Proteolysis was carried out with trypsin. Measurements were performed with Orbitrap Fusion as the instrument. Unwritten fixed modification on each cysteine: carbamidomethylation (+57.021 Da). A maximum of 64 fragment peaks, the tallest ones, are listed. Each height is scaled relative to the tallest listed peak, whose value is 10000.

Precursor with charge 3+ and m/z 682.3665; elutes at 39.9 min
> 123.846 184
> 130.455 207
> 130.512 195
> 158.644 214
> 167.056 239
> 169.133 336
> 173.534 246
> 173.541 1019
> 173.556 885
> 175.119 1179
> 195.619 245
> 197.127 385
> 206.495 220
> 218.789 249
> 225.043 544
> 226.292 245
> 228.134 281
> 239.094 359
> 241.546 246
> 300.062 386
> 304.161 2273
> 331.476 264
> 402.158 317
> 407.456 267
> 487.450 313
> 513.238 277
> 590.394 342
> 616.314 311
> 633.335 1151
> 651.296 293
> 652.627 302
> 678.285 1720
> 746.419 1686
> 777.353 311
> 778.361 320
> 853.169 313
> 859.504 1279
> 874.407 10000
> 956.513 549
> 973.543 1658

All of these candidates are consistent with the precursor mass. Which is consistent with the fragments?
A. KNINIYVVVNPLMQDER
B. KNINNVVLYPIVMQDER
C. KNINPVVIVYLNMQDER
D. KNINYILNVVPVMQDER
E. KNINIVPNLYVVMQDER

The answer is D, KNINYILNVVPVMQDER. The counts of b and y ions that match are 4 for A, 4 for B, 3 for C, 9 for D and 4 for E.

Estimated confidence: confident
Peaks accounted for: int(VP-CO) = 169.13 | y1 = 175.12 | int(VP) = 197.13 | int(NI) = 228.13 | y2 = 304.16 | y3-NH3 = 402.16 | b5-NH3 = 616.31 | b5 = 633.34 | y5 = 678.29 | b6 = 746.42 | y6 = 777.35 | b7 = 859.50 | y7 = 874.41 | b8-NH3 = 956.51 | b8 = 973.54